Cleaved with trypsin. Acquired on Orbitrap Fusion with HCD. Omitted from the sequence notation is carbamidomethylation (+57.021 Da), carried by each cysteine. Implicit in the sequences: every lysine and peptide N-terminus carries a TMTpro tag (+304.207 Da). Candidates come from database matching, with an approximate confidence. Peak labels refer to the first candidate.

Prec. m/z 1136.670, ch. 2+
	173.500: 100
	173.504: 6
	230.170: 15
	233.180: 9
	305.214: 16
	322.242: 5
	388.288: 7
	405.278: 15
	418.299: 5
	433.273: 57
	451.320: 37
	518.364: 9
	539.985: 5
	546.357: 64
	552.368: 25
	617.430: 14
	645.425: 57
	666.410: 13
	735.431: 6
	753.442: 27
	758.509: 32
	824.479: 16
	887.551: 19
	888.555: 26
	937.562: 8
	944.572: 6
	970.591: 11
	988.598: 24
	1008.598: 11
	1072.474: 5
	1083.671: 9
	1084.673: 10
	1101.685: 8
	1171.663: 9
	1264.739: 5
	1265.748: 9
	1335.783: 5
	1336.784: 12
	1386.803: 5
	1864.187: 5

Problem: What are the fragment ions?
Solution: 305.214: whole tag | 405.278: a1 | 433.273: b1 | 451.320: y1 | 518.364: a2 | 546.357: b2 | 552.368: y2 | 617.430: a3 | 645.425: b3 | 666.410: y3 | 735.431: y4-H2O | 753.442: y4 | 758.509: b4 | 824.479: y5 | 887.551: b5 | 937.562: y6 | 970.591: b6-H2O | 988.598: b6 | 1008.598: y7 | 1083.671: b7-H2O | 1084.673: b7-H2O isotope | 1101.685: b7 | 1171.663: y8 | 1264.739: b8 | 1335.783: b9

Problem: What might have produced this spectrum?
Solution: QLVLETLYALASNTK
Reliability: confident

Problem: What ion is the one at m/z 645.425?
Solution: The m/z 645.425 peak is b3, meaning the first 3 residues (QLV), charge 1+.

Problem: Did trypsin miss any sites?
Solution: It has none.

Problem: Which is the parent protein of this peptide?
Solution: DnaJ heat shock protein family (Hsp40) member C13 (Dnajc13, A0A8I6AFJ7), residues 1839 to 1853.

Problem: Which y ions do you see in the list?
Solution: y1, y2, y3, y4, y5, y6, y7 and y8.